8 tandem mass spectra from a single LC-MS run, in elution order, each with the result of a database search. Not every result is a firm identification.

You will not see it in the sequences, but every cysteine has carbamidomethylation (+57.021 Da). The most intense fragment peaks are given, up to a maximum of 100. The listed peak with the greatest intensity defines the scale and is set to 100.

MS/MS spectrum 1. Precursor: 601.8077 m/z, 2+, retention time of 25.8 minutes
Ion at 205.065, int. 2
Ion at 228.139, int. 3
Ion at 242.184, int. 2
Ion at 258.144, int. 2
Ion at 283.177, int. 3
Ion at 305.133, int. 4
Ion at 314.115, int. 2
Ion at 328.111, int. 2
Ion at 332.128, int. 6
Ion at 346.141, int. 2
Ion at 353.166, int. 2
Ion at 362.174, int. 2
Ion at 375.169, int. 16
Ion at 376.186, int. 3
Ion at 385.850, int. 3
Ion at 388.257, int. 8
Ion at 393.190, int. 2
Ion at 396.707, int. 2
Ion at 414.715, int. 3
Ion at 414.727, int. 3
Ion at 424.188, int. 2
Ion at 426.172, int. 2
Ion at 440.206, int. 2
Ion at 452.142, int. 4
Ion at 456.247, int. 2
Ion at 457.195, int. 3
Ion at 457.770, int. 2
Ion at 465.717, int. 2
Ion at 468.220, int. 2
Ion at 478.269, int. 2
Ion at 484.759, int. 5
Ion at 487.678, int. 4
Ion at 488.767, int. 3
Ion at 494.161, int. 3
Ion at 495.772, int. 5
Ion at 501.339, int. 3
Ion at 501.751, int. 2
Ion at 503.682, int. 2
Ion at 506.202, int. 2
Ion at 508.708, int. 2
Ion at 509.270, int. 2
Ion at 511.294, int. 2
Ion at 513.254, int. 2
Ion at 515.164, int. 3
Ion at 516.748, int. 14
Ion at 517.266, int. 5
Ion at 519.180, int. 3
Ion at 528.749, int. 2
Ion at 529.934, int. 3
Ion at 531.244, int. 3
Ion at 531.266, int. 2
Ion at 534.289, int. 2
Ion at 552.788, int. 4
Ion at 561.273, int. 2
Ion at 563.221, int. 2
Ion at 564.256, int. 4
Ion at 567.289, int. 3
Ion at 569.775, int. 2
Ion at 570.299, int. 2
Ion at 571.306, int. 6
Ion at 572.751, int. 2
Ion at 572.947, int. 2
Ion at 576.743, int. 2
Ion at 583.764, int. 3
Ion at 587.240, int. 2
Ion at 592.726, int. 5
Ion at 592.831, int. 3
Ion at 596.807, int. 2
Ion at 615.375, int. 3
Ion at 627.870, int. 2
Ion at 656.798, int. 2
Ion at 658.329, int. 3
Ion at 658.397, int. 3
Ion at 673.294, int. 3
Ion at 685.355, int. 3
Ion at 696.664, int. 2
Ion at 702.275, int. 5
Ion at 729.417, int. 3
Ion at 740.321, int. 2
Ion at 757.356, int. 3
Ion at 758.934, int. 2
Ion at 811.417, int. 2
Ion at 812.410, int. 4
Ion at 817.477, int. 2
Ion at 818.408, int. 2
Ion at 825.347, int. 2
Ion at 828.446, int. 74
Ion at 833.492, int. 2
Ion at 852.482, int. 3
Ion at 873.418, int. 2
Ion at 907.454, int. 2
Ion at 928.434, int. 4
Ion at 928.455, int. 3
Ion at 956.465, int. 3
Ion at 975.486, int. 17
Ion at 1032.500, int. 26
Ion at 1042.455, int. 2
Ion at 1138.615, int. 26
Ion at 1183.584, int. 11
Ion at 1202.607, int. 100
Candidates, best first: {"AVGM(+15.99)PDDIIQK": "99%"}
Precursor error: -0.4 ppm; Share of listed intensity explained: 53%; Bond coverage: 7 of 10; Order taken from the database: A1-V2, P5-D6, Q10-K11
What each peak is: 228.139 b3+, 258.144 y2-NH3+, 328.111 internal PDD, 375.169 b4+, 388.257 y3+, 414.727 y7++, 484.759 y9-CH4SO++, 501.339 y4+, 516.748 y9++, 587.240 b6+, 702.275 b7+, 811.417 y7-NH3+, 828.446 y7+, 928.455 b9+, 975.486 y8+, 1032.500 y9+, 1202.607 precursor+

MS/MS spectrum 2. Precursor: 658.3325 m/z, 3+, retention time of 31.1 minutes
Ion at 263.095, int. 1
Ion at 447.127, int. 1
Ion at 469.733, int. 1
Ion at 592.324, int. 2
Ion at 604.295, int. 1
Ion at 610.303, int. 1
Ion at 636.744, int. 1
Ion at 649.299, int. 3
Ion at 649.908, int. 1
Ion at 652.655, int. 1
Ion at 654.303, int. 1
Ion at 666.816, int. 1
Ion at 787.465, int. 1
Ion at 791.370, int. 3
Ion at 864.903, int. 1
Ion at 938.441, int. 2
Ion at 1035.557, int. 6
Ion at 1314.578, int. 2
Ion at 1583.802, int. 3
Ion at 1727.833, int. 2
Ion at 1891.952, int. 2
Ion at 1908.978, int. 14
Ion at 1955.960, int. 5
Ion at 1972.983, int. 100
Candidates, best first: {"M(+15.99)NKDTGKFPSPM(+15.99)VVYVK": "90%"}
Precursor error: -2.1 ppm; Share of listed intensity explained: 76%; Bond coverage: 5 of 16; Order taken from the database: M1-K3, D4-K7, P9-P11, M12-Y15, V16-K17
What each peak is: 469.733 b8++, 610.303 b11++, 652.655 precursor-NH3+++, 791.370 b7+, 938.441 b8+, 1035.557 y9+, 1583.802 y14+, 1727.833 b15+, 1972.983 precursor+

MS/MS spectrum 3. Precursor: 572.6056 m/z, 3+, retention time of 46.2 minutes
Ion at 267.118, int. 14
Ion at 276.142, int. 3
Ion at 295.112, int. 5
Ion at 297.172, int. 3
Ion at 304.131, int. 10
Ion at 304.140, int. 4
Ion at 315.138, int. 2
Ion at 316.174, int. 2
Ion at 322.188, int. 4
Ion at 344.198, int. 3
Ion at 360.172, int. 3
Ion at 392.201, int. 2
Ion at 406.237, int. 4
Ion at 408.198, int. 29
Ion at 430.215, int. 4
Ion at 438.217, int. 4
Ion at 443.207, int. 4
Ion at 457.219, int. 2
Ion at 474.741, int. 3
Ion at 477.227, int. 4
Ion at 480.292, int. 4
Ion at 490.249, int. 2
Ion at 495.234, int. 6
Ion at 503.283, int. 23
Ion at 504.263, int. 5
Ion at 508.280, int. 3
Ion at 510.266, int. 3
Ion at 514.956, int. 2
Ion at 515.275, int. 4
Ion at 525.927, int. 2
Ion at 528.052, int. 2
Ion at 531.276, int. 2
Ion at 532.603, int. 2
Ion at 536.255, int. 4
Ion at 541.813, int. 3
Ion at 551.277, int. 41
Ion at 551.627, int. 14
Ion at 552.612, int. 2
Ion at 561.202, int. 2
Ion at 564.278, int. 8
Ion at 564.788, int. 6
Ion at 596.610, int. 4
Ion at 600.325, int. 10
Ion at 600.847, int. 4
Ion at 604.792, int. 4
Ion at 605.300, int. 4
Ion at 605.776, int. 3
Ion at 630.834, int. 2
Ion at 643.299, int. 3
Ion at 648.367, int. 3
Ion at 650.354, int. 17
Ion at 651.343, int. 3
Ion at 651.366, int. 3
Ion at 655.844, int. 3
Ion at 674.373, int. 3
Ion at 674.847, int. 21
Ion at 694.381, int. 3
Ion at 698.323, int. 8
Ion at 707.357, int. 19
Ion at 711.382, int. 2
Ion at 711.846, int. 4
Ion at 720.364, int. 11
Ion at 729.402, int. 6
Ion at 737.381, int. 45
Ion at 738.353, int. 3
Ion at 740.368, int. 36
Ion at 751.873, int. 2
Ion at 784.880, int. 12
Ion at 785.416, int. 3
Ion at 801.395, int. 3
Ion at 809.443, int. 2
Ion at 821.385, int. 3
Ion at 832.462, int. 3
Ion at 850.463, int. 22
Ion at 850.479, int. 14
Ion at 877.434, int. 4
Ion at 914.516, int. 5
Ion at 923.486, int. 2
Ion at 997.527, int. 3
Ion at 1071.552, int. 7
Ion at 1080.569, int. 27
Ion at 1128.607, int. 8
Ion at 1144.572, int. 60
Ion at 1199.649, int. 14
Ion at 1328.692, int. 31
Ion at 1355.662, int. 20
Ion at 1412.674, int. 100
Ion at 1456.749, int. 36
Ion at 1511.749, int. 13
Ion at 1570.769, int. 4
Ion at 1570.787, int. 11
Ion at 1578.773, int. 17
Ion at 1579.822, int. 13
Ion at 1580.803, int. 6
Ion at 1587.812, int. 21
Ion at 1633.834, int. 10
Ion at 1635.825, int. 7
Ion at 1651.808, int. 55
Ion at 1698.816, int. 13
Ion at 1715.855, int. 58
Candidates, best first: {"M(+15.99)GVGFM(+15.99)LAHPYGFTR": "99%"}
Precursor error: -0.6 ppm; Share of listed intensity explained: 21%; Bond coverage: 9 of 14; Order taken from the database: P10-R15
What each peak is: 276.142 a3+, 304.131 b3+, 322.188 internal LAH, 430.215 y7-H2O++, 474.741 y8++, 531.276 y9++, 604.792 y10++, 605.300 y10++ 13C, 698.323 y12-NH3++, 740.368 y6+, 784.880 y14++, 877.434 y7+, 1355.662 y11+, 1412.674 y12+, 1511.749 y13+

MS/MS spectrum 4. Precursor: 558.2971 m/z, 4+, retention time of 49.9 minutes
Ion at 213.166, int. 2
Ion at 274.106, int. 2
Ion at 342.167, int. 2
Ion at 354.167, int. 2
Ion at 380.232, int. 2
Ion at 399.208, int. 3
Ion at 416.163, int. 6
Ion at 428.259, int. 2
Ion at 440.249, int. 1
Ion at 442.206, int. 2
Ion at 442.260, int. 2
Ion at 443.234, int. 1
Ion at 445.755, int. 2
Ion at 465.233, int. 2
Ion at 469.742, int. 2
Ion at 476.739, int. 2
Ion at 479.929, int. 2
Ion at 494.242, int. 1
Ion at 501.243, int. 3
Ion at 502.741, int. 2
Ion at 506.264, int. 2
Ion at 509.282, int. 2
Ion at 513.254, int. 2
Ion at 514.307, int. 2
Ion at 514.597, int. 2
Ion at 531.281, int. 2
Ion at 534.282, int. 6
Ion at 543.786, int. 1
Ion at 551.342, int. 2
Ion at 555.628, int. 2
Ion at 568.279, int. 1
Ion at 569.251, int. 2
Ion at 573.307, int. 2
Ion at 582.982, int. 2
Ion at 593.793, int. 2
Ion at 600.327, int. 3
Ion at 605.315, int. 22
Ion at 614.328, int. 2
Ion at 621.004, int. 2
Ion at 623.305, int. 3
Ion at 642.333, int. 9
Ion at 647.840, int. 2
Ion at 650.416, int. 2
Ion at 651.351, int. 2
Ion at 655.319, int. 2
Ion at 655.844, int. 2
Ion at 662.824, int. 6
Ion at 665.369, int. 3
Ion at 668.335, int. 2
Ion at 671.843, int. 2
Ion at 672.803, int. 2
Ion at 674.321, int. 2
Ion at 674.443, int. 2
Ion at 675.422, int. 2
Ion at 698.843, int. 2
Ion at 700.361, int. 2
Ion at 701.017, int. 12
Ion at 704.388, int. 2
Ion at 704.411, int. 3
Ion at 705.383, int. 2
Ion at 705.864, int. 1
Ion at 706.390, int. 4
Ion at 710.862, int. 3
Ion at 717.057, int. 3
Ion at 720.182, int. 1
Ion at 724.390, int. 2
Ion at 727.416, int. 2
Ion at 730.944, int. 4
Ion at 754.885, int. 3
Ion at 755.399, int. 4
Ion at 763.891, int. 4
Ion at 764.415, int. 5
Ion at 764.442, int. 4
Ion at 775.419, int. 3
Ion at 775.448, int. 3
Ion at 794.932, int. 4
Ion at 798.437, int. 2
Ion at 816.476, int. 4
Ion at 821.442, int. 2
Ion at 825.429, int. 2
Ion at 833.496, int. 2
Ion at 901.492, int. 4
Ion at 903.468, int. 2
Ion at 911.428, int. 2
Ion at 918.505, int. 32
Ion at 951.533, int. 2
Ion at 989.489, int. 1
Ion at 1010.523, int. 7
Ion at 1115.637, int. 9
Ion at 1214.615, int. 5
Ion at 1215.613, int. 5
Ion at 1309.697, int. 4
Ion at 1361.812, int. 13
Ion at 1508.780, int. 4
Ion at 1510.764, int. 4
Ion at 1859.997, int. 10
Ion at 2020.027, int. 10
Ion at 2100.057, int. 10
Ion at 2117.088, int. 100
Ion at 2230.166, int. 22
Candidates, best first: {"IPCSALLKDDITQAVACAKR": "99%"}
Precursor error: -0.7 ppm; Share of listed intensity explained: 52%; Bond coverage: 11 of 19; Order taken from the database: S4-L6, D9-T12, C17-R20
What each peak is: 416.163 internal PCSA, 442.260 b8++, 534.282 y4+, 605.315 y5+, 642.333 b6+, 655.844 b12-NH3++, 704.388 y6+, 727.416 a7+, 754.885 b14-H2O++, 755.399 b7+, 763.891 b14++, 775.419 y7+, 794.932 y14++, 903.468 y8+, 1010.523 y18++, 1214.615 y11-H2O+, 1215.613 y11-NH3+, 1309.697 b12-H2O+, 1508.780 b14-H2O+, 1859.997 y17+, 2020.027 y18+, 2100.057 y19-NH3+, 2117.088 y19+, 2230.166 precursor+

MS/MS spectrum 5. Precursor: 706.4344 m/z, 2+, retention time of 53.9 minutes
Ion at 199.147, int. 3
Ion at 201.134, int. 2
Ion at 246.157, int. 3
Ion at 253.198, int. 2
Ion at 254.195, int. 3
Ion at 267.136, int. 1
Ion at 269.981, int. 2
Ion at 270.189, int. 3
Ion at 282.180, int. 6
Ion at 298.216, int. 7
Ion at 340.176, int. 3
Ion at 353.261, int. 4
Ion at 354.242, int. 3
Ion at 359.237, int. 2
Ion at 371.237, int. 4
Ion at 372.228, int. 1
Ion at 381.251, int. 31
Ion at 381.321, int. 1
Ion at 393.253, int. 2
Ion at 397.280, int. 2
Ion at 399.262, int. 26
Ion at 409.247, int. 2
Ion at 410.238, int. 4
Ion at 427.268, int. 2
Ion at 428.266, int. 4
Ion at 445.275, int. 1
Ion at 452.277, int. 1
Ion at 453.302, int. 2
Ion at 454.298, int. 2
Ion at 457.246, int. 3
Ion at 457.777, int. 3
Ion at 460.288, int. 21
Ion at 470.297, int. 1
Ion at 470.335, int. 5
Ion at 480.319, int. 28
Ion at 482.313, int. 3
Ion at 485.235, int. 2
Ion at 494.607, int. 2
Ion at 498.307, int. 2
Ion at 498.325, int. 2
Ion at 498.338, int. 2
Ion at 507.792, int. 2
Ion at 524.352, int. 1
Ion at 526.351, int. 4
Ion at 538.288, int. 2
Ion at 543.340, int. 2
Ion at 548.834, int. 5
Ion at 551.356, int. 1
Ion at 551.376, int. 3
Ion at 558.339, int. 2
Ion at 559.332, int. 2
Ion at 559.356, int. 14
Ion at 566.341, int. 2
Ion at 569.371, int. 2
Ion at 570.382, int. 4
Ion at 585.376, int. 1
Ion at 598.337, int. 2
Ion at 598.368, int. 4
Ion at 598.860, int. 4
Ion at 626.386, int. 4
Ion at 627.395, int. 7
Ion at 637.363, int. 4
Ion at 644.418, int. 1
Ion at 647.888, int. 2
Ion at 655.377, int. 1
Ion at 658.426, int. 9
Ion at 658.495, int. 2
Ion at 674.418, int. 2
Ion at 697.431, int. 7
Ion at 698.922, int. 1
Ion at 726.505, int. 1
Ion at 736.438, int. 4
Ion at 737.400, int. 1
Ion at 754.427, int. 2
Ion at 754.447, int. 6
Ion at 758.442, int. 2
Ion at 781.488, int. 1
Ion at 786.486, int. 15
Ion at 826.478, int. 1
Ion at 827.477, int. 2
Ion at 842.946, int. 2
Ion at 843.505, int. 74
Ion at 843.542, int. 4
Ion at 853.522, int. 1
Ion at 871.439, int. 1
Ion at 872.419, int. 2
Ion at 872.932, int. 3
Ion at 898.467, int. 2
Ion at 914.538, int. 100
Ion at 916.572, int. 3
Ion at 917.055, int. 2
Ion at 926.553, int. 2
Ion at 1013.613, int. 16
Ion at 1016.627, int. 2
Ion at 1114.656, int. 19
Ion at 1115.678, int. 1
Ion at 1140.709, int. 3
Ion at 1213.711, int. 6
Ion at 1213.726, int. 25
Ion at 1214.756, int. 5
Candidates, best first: {"VVVTVAGQVVTLAR": "99%"}
Precursor error: -1.1 ppm; Share of listed intensity explained: 73%; Bond coverage: 11 of 13; Order taken from the database: A13-R14
What each peak is: 199.147 b2+, 246.157 y2+, 298.216 b3+, 359.237 y3+, 381.251 b4-H2O+, 399.262 b4+, 457.777 y9++, 460.288 y4+, 470.335 a5+, 480.319 b5-H2O+, 498.307 y10-H2O++, 498.325 b5+, 548.834 y11-H2O++, 551.356 b6-H2O+, 559.356 y5+, 569.371 b6+, 598.368 y12-H2O++, 598.860 y12-NH3++, 626.386 b7+, 647.888 y13-H2O++, 658.426 y6+, 697.431 precursor-H2O++, 736.438 b8-H2O+, 754.447 b8+, 786.486 y7+, 826.478 y8-NH3+, 843.505 y8+, 853.522 b9+, 914.538 y9+, 1013.613 y10+, 1114.656 y11+, 1213.726 y12+

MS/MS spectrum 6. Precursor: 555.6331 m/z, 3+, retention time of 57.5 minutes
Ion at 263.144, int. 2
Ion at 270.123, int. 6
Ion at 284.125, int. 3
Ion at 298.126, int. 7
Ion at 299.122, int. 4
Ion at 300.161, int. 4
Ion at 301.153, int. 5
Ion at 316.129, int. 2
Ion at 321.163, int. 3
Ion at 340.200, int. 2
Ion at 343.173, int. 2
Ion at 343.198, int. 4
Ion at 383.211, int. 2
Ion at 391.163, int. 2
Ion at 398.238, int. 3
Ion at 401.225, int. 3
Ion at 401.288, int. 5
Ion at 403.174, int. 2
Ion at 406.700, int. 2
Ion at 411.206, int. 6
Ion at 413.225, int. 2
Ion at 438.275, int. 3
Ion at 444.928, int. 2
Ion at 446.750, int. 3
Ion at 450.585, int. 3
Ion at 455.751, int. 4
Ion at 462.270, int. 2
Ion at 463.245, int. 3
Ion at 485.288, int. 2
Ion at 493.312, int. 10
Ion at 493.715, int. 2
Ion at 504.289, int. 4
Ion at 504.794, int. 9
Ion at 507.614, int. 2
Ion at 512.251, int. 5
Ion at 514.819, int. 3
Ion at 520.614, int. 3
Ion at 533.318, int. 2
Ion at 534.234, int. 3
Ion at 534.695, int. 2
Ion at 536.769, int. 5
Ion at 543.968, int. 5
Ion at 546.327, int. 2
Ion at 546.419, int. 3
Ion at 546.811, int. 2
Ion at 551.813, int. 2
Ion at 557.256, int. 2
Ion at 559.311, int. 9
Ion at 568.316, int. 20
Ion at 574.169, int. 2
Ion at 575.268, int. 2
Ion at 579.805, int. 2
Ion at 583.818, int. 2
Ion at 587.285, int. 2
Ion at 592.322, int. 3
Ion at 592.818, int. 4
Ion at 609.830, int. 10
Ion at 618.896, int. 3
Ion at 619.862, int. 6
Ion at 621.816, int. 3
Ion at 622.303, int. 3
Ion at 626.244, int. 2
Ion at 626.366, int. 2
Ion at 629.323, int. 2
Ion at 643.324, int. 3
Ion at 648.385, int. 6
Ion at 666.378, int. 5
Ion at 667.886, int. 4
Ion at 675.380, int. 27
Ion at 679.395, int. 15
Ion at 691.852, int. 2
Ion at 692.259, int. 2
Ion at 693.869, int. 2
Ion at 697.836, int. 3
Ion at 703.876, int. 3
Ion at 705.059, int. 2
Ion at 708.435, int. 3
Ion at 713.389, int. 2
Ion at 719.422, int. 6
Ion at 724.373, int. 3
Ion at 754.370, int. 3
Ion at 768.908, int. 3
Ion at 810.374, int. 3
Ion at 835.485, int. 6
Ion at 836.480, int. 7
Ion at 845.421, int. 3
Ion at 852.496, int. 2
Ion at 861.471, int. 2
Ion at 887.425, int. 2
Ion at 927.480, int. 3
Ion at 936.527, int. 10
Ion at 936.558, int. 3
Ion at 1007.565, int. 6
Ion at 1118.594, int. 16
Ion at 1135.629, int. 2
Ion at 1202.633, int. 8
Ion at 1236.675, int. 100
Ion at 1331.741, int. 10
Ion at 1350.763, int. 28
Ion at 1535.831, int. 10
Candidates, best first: {"EWITQATGVWFAKK": "99%"}
Precursor error: +3.1 ppm; Share of listed intensity explained: 52%; Bond coverage: 10 of 13; Order taken from the database: F11-K14
What each peak is: 301.153 internal TQA, 316.129 b2+, 340.200 y5++, 343.198 internal ITQ, 411.206 b3-H2O+, 493.312 y4+, 504.289 y9++, 512.251 b4-H2O+, 559.311 y10-H2O++, 568.316 y10++, 609.830 y11-H2O++, 666.378 y12-H2O++, 675.380 y12++, 679.395 y5+, 835.485 y7+, 887.425 b8+, 936.527 y8+, 1007.565 y9+, 1118.594 y10-NH3+, 1135.629 y10+, 1236.675 y11+, 1331.741 y12-H2O+, 1535.831 y13+

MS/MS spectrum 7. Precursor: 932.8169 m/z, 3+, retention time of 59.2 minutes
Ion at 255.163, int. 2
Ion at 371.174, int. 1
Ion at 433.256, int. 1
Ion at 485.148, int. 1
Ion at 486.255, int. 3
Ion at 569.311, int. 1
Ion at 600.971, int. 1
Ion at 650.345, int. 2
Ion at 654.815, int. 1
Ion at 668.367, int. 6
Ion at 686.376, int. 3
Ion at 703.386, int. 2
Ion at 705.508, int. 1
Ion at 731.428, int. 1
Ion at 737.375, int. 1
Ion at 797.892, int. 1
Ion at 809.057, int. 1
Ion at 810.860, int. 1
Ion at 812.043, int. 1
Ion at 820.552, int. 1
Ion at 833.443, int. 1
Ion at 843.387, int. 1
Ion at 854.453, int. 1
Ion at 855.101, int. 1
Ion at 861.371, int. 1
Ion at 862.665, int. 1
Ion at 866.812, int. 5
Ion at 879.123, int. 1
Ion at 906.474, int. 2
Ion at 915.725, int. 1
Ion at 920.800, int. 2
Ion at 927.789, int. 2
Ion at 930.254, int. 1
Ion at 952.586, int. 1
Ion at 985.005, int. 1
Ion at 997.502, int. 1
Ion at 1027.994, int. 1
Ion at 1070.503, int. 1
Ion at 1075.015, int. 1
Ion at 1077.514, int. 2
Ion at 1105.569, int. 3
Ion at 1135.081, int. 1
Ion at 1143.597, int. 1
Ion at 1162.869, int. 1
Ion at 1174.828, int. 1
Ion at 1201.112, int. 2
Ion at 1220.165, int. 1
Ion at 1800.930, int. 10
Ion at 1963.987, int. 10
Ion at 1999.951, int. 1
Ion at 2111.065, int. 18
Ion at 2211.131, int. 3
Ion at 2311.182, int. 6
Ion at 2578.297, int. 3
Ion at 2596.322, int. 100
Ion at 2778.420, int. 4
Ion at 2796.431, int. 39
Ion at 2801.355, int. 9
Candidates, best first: {"SIPTSTVFYPSDGVATEKAVELAANTK": "60%"}
What each peak is: 486.255 b5+, 668.367 b7-H2O+, 686.376 b7+, 833.443 b8+, 1105.569 y21++, 1800.930 y18+, 1963.987 y19+, 2111.065 y20+, 2311.182 y22+, 2578.297 y25-H2O+, 2596.322 y25+, 2796.431 precursor+

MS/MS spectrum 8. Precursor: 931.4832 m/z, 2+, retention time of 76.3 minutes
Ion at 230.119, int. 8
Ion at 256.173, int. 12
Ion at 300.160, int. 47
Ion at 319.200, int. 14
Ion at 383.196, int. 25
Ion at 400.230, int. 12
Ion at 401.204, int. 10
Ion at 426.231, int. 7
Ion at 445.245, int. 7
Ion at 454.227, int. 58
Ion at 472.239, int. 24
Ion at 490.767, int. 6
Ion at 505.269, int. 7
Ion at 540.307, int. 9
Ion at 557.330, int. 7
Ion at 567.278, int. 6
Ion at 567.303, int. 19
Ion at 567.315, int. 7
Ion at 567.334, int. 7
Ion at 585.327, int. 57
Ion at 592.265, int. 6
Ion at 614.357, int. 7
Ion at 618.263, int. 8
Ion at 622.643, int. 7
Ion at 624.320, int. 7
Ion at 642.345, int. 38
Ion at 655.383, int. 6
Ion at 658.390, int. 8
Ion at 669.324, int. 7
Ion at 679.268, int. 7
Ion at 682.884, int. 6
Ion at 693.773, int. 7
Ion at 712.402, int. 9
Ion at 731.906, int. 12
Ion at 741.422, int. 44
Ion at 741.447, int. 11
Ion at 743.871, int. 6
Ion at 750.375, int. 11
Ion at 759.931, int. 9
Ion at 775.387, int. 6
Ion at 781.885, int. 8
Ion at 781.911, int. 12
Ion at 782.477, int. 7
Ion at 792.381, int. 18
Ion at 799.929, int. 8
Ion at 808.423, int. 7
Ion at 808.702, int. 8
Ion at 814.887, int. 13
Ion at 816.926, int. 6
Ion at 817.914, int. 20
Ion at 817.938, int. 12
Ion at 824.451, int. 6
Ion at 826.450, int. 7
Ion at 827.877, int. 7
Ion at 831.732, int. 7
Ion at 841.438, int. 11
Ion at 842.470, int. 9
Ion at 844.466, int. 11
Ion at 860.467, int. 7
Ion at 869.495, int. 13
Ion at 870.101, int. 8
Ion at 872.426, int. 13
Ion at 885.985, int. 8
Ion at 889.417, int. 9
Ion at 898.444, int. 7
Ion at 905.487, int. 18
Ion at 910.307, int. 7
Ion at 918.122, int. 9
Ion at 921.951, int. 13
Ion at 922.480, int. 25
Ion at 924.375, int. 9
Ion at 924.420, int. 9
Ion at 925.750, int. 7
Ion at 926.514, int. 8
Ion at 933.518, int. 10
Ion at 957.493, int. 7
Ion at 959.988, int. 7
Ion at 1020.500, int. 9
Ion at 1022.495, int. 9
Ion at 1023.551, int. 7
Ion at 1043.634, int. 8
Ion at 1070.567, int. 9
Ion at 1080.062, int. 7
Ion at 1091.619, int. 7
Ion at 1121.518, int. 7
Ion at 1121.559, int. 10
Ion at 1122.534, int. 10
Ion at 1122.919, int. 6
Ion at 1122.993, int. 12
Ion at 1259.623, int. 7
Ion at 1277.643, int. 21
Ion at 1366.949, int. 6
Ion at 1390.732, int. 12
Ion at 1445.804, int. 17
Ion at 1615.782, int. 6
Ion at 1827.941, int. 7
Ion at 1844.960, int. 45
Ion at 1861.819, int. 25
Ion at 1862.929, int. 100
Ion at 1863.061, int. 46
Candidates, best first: {"VEKDLRCYGVASSHLK": "90%"}
Precursor error: +0.1 ppm; Share of listed intensity explained: 24%; Bond coverage: 5 of 15; Order taken from the database: V1-D4, C7-G9, A11-K16
What each peak is: 454.227 b4-H2O+, 472.239 b4+, 557.330 a5+, 567.315 b5-H2O+, 585.327 b5+, 642.345 y6+, 741.422 b6+, 808.423 y14-H2O++, 922.480 precursor-H2O++, 1121.559 b9+, 1259.623 y11-H2O+, 1277.643 y11+, 1390.732 y12+

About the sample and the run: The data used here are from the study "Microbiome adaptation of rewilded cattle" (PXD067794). The sample originates from Bos taurus. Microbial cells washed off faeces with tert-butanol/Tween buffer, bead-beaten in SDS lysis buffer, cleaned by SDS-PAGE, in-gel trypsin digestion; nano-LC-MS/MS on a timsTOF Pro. Sample details: material: feces; setting: rewilded free-ranging herd, forest and coastal foraging; extract: microbial cell protein, in-gel tryptic digest. Protease used: trypsin. The instrument was timsTOF Pro.